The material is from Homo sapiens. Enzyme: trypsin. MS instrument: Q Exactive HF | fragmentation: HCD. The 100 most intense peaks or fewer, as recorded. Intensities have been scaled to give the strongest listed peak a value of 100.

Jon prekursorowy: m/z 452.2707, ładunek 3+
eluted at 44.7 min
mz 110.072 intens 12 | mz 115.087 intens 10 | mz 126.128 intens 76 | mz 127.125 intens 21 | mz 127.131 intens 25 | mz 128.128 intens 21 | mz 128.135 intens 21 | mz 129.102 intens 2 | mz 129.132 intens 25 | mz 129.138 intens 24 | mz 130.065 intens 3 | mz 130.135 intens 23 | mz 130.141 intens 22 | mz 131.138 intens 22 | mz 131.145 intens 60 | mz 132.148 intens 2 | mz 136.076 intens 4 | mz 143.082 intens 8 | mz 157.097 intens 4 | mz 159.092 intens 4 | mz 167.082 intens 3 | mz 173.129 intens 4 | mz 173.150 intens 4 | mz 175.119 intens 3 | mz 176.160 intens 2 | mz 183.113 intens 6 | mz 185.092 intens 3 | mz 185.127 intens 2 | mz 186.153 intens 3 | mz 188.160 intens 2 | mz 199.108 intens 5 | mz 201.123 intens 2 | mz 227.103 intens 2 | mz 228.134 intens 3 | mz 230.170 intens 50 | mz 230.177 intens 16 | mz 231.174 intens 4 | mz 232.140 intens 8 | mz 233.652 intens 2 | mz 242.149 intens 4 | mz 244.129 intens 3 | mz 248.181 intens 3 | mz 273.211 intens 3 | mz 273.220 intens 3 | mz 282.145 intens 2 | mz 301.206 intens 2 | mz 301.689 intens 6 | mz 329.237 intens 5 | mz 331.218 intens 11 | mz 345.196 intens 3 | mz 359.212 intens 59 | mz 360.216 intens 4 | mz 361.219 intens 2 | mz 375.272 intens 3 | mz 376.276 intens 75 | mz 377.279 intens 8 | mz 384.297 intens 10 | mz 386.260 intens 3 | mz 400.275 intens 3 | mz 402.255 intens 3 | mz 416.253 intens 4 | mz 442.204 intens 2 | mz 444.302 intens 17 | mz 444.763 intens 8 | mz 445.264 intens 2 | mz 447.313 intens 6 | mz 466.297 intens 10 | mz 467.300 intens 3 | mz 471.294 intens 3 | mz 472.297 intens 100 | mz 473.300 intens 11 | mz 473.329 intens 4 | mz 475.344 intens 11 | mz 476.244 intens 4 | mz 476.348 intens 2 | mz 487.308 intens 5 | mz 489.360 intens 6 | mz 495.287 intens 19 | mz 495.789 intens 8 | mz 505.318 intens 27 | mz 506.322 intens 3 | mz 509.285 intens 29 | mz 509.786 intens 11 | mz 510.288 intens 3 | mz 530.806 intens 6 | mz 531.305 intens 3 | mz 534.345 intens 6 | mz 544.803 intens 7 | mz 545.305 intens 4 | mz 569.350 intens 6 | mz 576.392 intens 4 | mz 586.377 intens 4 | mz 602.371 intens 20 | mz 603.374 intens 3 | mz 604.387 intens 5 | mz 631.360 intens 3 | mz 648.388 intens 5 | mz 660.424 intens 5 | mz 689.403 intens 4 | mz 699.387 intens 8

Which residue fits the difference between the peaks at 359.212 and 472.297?
Peak-to-peak difference 113.085; matches leucine or isoleucine (L/I), residue mass 113.084.

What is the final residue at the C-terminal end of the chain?
K, that is, lysine.

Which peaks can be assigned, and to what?
126.128 → reporter
127.125 → reporter
127.131 → reporter
128.128 → reporter
128.135 → reporter
129.132 → reporter
129.138 → reporter
130.135 → reporter
130.141 → reporter
131.138 → reporter
131.145 → reporter
132.148 → reporter+i
157.097 → internal PS-CO
167.082 → internal PS-H2O
185.092 → internal PS
199.108 → internal PE-CO
227.103 → internal PE
230.170 → intact tag
231.174 → intact tag+i
282.145 → internal PPS
301.689 → y3²⁺
331.218 → a1
359.212 → b1
360.216 → b1+i
361.219 → b1+2i
376.276 → y1
377.279 → y1+i
444.302 → a2
472.297 → b2
473.300 → b2+i
487.308 → y2-H2O
505.318 → y2
506.322 → y2+i
569.350 → b3
602.371 → y3
603.374 → y3+i
648.388 → b4-H2O
689.403 → y4

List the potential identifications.
[TMT6plex]-ELPPSPEK[TMT6plex]
Confidence in the match: 0.99

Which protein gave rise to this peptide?
Microtubule-associated protein 4 (MAP4, P27816), residues 692 to 699.

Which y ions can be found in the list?
y1, y2, y3 and y4.

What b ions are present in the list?
b1, b2 and b3.

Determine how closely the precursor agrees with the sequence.
The m/z calculates to 452.2709, so the error is -0.5 ppm.